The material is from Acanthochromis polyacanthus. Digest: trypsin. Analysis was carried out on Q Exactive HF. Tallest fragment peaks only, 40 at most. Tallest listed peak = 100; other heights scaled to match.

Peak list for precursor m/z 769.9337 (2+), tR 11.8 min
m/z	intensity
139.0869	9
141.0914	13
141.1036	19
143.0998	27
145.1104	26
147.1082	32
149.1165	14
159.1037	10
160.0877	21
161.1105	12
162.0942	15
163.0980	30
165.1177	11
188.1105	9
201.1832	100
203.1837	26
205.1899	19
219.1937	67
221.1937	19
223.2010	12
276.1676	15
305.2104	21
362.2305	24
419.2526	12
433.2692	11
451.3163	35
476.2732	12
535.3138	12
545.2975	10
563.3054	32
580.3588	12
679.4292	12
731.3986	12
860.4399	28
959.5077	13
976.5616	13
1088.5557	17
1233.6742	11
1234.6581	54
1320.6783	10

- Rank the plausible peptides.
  {"[+304.2054]-GGGSPAEVEK[+304.2054]": 0.99}

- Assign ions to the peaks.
    451.3163 y1
  563.3054 b4
  860.4399 b7
  362.2305 b1
  305.2104 intact tag
  1088.5557 b9
  959.5077 b8
  976.5616 y6
  476.2732 b3
  419.2526 b2
  535.3138 a4
  580.3588 y2
  731.3986 b6
  679.4292 y3
  545.2975 b4-H2O